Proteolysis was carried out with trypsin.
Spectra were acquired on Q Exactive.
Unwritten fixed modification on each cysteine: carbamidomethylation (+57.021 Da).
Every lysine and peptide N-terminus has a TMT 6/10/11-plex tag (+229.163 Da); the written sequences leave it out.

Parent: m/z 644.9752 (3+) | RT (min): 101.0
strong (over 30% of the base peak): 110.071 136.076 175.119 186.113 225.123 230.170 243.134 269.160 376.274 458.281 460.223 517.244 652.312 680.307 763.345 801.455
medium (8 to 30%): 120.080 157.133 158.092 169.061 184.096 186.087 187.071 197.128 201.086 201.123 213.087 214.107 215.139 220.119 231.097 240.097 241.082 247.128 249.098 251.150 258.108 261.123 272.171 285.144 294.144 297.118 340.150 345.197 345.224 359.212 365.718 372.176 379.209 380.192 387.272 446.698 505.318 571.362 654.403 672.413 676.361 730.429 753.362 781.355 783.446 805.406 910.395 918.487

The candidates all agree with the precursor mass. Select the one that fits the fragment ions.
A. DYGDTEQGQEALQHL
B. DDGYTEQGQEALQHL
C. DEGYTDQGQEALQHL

Option B: DDGYTEQGQEALQHL. In terms of matched b and y ions, the counts are 5 for A, 7 for B and 3 for C.

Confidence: 0.99
Fragment ions: 517.244 -> b3 | 136.076 -> Y immonium | 652.312 -> a4 | 110.071 -> H immonium | 460.223 -> b2 | 680.307 -> b4 | 269.160 -> y2 | 230.170 -> tag ion | 763.345 -> b5-H2O | 380.192 -> y3-NH3 | 781.355 -> b5 | 345.197 -> b1 | 910.395 -> b6 | 379.209 -> y3-H2O | 251.150 -> y2-H2O | 753.362 -> a5